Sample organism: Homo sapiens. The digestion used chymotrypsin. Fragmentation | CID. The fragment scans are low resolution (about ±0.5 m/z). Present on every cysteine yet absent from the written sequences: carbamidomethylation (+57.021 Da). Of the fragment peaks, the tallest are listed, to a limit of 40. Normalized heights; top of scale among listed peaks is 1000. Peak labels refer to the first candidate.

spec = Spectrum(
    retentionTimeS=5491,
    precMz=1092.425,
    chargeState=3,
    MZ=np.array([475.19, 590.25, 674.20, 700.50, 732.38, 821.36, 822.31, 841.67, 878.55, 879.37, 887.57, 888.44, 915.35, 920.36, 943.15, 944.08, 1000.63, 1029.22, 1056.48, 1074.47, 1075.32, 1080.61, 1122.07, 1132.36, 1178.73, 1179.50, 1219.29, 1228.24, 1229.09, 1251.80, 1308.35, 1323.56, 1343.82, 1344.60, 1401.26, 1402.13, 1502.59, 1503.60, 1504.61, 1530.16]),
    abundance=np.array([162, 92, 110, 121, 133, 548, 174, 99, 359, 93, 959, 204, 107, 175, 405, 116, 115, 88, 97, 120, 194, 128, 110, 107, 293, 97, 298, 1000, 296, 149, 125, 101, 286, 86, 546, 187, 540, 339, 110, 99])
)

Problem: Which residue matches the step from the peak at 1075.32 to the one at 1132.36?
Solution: Gap 57.04: glycine (G), residue mass 57.02.

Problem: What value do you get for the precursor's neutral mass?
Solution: The expression (m/z − 1.00728) × 3 evaluates to 3274.253 Da.

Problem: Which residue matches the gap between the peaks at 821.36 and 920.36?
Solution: gap=99.00; residue=valine (V); residue mass=99.07

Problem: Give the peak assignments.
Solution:
475.19 → y4+
590.25 → y5+
821.36 → y7+
920.36 → y8+
1502.59 → y14+
674.20 → b5+
915.35 → b8+
1075.32 → b9+
1132.36 → b10+
700.50 → b13++
887.57 → b16++
1000.63 → b18++
1029.22 → b19++
1122.07 → b21++
1178.73 → b22++
1228.24 → b23++
1308.35 → b24++
1343.82 → b25++
1401.26 → b26++
878.55 → b16-H2O++
822.31 → y7+ iso1
1503.60 → y14+ iso1

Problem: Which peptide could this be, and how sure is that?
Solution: HCECSPGSCGPGLDCVPEGDALVCADPCQA - very high, 99%

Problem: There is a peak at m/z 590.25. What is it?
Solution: That's y5+ at m/z 590.25, in other words the last 5 residues (DPCQA), charge 1+.

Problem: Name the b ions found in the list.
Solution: b5, b8, b9, b10, b13, b16, b18, b19, b21, b22, b23, b24, b25 and b26.

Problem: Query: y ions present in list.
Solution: y4, y5, y7, y8 and y14.